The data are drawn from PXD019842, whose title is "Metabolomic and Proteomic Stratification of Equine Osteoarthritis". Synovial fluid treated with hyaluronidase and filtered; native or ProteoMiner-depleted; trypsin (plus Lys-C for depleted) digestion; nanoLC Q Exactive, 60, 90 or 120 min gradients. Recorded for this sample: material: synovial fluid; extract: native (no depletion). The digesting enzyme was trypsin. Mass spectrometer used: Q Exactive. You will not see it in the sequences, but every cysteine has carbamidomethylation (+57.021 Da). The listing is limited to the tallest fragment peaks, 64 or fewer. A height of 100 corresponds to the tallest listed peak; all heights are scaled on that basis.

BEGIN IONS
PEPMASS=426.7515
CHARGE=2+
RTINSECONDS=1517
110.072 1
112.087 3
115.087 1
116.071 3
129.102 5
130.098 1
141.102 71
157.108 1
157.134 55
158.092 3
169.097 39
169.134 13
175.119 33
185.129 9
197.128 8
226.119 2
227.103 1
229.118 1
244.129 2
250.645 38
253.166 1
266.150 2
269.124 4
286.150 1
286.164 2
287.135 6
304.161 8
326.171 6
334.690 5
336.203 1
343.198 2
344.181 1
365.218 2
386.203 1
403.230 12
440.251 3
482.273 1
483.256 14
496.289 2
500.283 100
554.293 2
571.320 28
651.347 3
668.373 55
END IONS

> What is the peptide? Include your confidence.
1. ALPAPVER (99%)

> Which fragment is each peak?
112.087 is Imm-R-NH3, 141.102 is internal-PA-CO, 157.108 is y1-H2O+, 157.134 is a2+, 158.092 is y1-NH3+, 169.097 is internal-PA, 169.134 is internal-PV-CO, 175.119 is y1+, 185.129 is b2+, 197.128 is internal-PV, 229.118 is internal-VE, 250.645 is y4++, 266.150 is internal-PAP, 286.150 is y2-H2O+, 286.164 is y5++, 287.135 is y2-NH3+, 304.161 is y2+, 326.171 is internal-PVE, 334.690 is y6++, 365.218 is internal-PAPV, 386.203 is y3-NH3+, 403.230 is y3+, 482.273 is y4-H2O+, 483.256 is y4-NH3+, 500.283 is y4+, 554.293 is y5-NH3+, 571.320 is y5+, 651.347 is y6-NH3+, 668.373 is y6+

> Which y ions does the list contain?
y1, y2, y3, y4, y5 and y6.